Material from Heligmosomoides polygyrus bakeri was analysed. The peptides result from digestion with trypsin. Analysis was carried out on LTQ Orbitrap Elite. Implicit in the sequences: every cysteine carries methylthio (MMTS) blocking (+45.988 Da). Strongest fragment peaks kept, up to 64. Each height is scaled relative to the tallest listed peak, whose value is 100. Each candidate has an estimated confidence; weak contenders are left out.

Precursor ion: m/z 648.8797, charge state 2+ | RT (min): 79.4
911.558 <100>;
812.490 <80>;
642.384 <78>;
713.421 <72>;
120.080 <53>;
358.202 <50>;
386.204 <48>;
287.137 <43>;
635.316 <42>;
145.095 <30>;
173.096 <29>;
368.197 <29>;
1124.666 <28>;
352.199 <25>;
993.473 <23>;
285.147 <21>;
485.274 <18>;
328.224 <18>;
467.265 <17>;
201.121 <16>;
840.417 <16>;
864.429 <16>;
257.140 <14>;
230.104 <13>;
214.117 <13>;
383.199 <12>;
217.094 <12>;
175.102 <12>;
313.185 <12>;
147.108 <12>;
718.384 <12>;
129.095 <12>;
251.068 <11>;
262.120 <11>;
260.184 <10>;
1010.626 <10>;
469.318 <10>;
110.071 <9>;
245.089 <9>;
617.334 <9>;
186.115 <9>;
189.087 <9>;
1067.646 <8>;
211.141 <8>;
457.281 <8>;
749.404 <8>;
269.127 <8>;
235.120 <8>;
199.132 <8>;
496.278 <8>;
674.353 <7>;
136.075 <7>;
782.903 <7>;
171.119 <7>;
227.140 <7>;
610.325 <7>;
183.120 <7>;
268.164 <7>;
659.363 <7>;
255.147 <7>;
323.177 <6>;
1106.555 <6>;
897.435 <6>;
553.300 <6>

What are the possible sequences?
TAGGVVVAPGEVIK
ID confidence: almost certain

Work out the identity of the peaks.
911.558 y9
812.490 y8
642.384 y6
713.421 y7
386.204 b5
287.137 b4
145.095 a2
368.197 b5-H2O
1124.666 y12
485.274 b6
467.265 b6-H2O
214.117 GGV internal
313.185 GGVV internal
1010.626 y10
1067.646 y11
457.281 a6
269.127 b4-H2O
496.278 PGEVI internal
268.164 VAP internal

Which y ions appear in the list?
y6, y7, y8, y9, y10, y11 and y12.

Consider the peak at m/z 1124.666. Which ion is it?
What appears at m/z 1124.666 is y12, namely the last 12 residues (GGVVVAPGEVIK), charge 1+.

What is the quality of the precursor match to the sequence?
The m/z calculates to 648.8797, so the error is 0.0 ppm.

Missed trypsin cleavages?
The peptide contains none.